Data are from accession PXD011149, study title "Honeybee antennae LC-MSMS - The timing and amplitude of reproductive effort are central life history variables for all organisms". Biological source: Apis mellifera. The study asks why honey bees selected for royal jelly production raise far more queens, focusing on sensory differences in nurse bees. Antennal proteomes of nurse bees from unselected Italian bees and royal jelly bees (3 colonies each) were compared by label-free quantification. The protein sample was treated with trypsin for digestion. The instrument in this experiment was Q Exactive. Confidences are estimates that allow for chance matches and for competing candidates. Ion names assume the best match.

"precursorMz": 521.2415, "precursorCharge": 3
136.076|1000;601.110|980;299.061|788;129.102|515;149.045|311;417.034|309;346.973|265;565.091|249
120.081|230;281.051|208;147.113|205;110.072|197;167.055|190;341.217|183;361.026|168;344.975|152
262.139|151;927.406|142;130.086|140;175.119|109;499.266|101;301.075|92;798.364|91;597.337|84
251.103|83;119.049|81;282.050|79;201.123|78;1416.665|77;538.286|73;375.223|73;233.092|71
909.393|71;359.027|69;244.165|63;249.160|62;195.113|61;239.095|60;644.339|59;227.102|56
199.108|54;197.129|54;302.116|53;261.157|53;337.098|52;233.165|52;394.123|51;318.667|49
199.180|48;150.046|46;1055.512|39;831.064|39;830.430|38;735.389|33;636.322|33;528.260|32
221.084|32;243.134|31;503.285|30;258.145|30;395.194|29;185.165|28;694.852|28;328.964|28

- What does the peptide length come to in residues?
  12 residues long.

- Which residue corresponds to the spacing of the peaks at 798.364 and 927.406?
  Here the gap is 129.042, a match for glutamate (E) with its residue mass of 129.043.

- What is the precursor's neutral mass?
  Result 1560.703 Da; calc: (m/z − 1.00728) × 3.

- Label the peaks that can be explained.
  147.113 [y1 +K], 262.139 [y2 +D], 375.223 [y3 +L], 538.286 [y4 +Y], 798.364 [y6 +ME], 927.406 [y7 +E], 1055.512 [y8 +K], 528.260 [y8^2], 394.123 [b3 +YDD], 129.102 [y1-H2O], 130.086 [y1-NH3], 909.393 [y7-H2O], 251.103 [a2], 136.076 [imm(Y)]

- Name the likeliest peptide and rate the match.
  #1 YDDIKEMEYLDK (confident)